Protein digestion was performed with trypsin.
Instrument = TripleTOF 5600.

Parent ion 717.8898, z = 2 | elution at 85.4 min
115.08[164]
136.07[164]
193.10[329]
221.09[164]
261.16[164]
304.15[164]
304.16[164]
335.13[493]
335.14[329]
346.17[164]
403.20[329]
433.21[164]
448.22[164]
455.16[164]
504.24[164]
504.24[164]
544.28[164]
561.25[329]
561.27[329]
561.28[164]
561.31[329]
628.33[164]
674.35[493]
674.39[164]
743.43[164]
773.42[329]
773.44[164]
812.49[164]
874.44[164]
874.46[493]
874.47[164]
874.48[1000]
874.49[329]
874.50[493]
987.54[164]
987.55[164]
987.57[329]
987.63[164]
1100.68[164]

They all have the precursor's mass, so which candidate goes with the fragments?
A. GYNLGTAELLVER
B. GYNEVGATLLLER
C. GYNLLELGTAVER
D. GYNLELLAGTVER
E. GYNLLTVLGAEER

Answer: E

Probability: 99%
Peak identities:
ion	m/z
y2	304.16
y3	433.21
y4	504.24
y5	561.25
y6	674.35
y7	773.42
y8	874.46
y9	987.54
b2	221.09
b3	335.13
b4	448.22
b5	561.31
b8	874.50
b5-NH3	544.28
a2	193.10
imm. Y	136.07